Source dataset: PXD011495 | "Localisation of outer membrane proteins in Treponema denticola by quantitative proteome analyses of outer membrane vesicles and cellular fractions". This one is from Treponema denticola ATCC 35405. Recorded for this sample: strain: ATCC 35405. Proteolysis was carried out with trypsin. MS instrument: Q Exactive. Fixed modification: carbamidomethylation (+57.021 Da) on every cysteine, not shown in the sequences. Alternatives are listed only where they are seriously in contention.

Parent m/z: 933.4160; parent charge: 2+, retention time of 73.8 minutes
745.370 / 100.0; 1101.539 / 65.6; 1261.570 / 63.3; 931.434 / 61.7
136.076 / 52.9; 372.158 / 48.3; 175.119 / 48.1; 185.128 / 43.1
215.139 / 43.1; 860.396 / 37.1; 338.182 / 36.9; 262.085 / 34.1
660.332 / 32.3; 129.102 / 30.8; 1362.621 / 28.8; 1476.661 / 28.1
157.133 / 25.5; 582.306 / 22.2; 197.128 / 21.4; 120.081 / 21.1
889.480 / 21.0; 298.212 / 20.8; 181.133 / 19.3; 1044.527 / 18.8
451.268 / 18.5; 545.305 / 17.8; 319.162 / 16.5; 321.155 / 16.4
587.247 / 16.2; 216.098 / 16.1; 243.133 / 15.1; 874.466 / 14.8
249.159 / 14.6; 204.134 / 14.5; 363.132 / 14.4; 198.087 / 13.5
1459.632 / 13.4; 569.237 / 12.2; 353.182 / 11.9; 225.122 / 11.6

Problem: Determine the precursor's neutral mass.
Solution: The neutral mass is 1864.817 Da, from (m/z − 1.00728) × 2.

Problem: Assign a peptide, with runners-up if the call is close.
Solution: EIM[Oxidation]NTCGLADYMIYR
Conf.: 99%

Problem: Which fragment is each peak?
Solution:
- 175.119: y1+
- 338.182: y2+
- 451.268: y3+
- 582.306: y4+
- 745.370: y5+
- 860.396: y6+
- 931.434: y7+
- 1044.527: y8+
- 1101.539: y9+
- 1261.570: y10+
- 1362.621: y11+
- 1476.661: y12+
- 243.133: b2+
- 321.155: y2-NH3+
- 1459.632: y12-NH3+
- 225.122: b2-H2O+
- 372.158: b3-H2O+
- 587.247: b5-H2O+
- 215.139: a2+
- 157.133: LA-CO internal
- 185.128: LA internal
- 198.087: NT-H2O internal
- 216.098: NT internal
- 262.085: M[Oxidation]N internal
- 363.132: M[Oxidation]NT internal
- 136.076: immonium Y

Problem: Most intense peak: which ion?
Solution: That's y5+ at m/z 745.370, in other words the last 5 residues (YMIYR), charge 1+.